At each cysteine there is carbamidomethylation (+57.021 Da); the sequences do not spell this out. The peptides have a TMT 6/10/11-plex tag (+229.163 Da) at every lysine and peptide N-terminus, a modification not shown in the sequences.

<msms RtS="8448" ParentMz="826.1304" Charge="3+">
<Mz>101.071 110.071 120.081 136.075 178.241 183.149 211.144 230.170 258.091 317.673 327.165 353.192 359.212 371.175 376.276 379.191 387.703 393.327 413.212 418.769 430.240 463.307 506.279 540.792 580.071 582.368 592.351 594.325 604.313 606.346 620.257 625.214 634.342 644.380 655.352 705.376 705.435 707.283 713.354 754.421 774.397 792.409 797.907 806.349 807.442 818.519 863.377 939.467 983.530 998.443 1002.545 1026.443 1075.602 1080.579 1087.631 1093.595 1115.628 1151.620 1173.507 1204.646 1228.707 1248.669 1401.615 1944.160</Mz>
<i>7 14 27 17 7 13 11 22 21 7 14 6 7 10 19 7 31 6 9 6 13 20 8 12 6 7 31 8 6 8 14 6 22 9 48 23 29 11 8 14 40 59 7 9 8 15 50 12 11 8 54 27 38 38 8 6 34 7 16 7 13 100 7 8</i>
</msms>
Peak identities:
y4	430.240
y6 +PQ	655.352
y7 +V	754.421
y9 +TQ	983.530
y10 +P	1080.579
y10++	540.792
y11 +A	1151.620
y12 +P	1248.669
b1 +E	359.212
b2 +F	506.279
b3 +Q	634.342
b4 +A	705.376
b5 +S	792.409
b7 +PL	1002.545
b8 +L	1115.628
b9 +L	1228.707
y4-NH3	413.212
b5-H2O	774.397
a3	606.346
a8	1087.631
internal PL-CO	183.149
internal PL	211.144
internal PTQ	327.165
internal PAPTQV	594.325
immonium Q	101.071
immonium F	120.081
intact tag	230.170
Interpretation: EFQASPLLLPAPTQVPQPTGR
Reliability: 0.99
Mods: only the fixed ones; Theoretical neutral mass: 2475.3688 Da; Explained intensity: 55%; From protein: Coiled-coil domain-containing protein 22 (CCDC22, A0ABI7W8B4)
Looks chimeric with: CDDSVGYFVEPCIIESK, charge 3, m/z 826.08; its peaks: y1 376.276, y2 463.307, y3 592.351, b3 620.257, y4 705.435, b4 707.283, b5 806.349, y5 818.519, b6 863.377, b7 1026.443, y7 1075.602, b8 1173.507, y8 1204.646, b10 1401.615

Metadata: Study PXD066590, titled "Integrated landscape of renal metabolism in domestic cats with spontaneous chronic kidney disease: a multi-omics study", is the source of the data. Organism(s): Felis catus. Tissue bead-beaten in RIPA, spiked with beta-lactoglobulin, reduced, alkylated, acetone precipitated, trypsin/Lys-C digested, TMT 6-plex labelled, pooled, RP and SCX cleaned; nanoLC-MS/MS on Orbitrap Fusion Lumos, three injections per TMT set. Conditions of this sample: material: kidney medulla. The digest was prepared with trypsin. Which instrument? Orbitrap Fusion Lumos.